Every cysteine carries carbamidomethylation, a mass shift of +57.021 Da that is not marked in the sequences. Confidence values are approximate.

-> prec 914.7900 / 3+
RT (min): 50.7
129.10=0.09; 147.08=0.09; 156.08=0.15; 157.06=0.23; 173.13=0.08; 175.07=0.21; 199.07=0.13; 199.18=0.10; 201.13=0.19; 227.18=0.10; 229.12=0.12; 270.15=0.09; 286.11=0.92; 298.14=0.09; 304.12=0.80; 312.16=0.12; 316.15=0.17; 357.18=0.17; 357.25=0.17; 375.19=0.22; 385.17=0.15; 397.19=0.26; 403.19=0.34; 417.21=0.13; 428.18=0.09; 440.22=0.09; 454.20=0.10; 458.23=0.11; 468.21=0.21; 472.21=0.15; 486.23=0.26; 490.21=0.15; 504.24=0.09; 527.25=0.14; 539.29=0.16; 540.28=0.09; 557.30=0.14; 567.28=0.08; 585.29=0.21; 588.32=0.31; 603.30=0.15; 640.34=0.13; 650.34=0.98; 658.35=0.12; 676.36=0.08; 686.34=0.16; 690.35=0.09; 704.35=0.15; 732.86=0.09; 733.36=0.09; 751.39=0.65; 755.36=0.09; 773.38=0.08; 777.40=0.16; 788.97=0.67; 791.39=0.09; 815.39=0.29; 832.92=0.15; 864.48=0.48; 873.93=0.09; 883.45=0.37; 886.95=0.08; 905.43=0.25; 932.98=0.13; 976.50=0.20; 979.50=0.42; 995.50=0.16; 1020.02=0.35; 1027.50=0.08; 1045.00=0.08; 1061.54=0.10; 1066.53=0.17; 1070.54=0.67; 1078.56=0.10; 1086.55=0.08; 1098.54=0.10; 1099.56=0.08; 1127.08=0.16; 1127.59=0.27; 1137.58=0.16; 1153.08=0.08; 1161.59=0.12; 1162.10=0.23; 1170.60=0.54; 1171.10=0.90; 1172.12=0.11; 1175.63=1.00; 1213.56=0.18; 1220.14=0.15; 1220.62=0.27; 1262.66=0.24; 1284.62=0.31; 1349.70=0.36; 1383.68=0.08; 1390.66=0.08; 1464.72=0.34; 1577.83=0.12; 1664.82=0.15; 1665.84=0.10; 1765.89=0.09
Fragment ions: y1 +H 156.08 | y4 +PGS 397.19 | y6 +PR 650.34 | y7 +T 751.39 | y8 +L 864.48 | y9 +D 979.50 | y11 +PV 1175.63 | y11++ 588.32 | y12 +S 1262.66 | y13 +S 1349.70 | y14 +D 1464.72 | y14++ 732.86 | y16++ +SL 832.92 | y17 +T 1765.89 | y17++ 883.45 | y18++ +V 932.98 | y19++ +S 976.50 | y20++ +S 1020.02 | y21++ +T 1070.54 | y22++ +L 1127.08 | y23++ +S 1170.60 | y24++ +V 1220.14 | b2 +SS 175.07 | b3 +E 304.12 | b4 +V 403.19 | b5 +S 490.21 | b6 +L 603.30 | b7 +T 704.35 | b8 +S 791.39 | y10-NH3 1061.54 | y23-H2O++ 1161.59 | y23-NH3++ 1162.10 | b2-H2O 157.06 | b3-H2O 286.11 | b4-H2O 385.17 | b5-H2O 472.21 | b6-H2O 585.29 | b7-H2O 686.34 | b8-H2O 773.38 | a2 147.08 | a4 375.19 | a7 676.36 | int SL-CO 173.13 | int SL 201.13 | int EV 229.12 | int SEV-H2O 298.14 | int PVD 312.16 | int SEV 316.15 | y14++ isotope 733.36 | y22++ isotope 1127.59 | y23++ isotope 1171.10
Peptide candidates:
  SSEVSLTSSVTSLDSSPVDLTPRPGSH (99%)
Mods: none | Calculated mass: 2741.3355 Da | Mass error: +4.6 ppm | Share of listed intensity explained: 68% | Bonds covered: 20 of 26 | Species: Homo sapiens | Precursor neutral mass: 2741.348 Da | Residues whose order the peaks leave open: S12-L13, P17-V18, P22-R23, P24-S26

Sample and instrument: Species sampled: Homo sapiens. Fragmented using HCD.